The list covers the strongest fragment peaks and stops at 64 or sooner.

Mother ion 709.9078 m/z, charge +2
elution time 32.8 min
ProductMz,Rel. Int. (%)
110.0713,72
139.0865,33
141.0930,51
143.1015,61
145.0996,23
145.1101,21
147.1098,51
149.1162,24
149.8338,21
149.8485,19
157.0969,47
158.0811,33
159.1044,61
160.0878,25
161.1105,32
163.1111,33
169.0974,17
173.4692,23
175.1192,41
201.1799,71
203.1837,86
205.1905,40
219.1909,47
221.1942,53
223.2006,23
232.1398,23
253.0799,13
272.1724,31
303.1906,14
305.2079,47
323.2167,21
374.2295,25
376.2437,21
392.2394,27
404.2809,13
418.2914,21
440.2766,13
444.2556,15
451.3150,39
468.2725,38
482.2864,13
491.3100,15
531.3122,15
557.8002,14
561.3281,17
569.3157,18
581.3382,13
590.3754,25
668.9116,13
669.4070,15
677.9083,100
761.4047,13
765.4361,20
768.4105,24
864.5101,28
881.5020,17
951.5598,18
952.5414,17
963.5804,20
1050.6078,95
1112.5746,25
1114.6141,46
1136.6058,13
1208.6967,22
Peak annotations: y1 at 175.1192; y2 at 232.1398; y4 at 482.2864; y5 at 569.3157; b1 at 392.2394; b2 at 491.3100; b3 at 590.3754; y7-64 at 765.4361; precursor-64^2 at 677.9083; Imm-H at 110.0713
Peptide candidates:
  [iTRAQ8plex]-SVVLM[Oxidation]SHLGR - 80%
  other - 20%
Neutral mass: 1417.801 Da

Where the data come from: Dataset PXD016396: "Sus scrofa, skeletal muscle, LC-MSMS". Organism of origin: Sus scrofa domesticus. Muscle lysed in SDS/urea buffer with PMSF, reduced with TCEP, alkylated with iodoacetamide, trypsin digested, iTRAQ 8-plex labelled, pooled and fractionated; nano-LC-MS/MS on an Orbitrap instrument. Recorded for this sample: run type: fraction series; strain: Duroc x Landrace x Large White crossbred; material: longissimus dorsi skeletal muscle; multiplexed diets: control (1.31% lysine), lysine deficiency (0.83% lysine), lysine rescue, pooled reference; fraction: 14. Enzyme used for proteolysis: trypsin. Acquired on Orbitrap Fusion with HCD.